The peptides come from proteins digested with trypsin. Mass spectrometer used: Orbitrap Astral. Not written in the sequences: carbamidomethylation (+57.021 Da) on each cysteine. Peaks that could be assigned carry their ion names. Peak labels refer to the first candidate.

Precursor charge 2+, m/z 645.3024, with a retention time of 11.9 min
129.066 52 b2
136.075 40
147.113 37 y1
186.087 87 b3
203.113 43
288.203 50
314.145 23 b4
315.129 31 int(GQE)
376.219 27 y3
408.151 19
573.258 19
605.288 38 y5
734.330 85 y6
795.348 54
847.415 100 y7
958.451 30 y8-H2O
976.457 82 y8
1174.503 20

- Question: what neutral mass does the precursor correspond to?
  By the relation M = (m/z − 1.00728) × 2, M is 1288.590 Da.

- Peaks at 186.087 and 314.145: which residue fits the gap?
  For a gap of 128.058, the match is glutamine (Q), with residue mass 128.059.

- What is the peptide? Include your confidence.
  GAGQELENDTQK
Conf.: confident
Next best: nothing close

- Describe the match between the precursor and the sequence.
  Error +0.6 ppm vs. calculated m/z 645.3020.

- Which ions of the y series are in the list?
  y1, y3, y5, y6, y7 and y8.

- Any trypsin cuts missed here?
  Zero missed sites.

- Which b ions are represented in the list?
  b2, b3 and b4.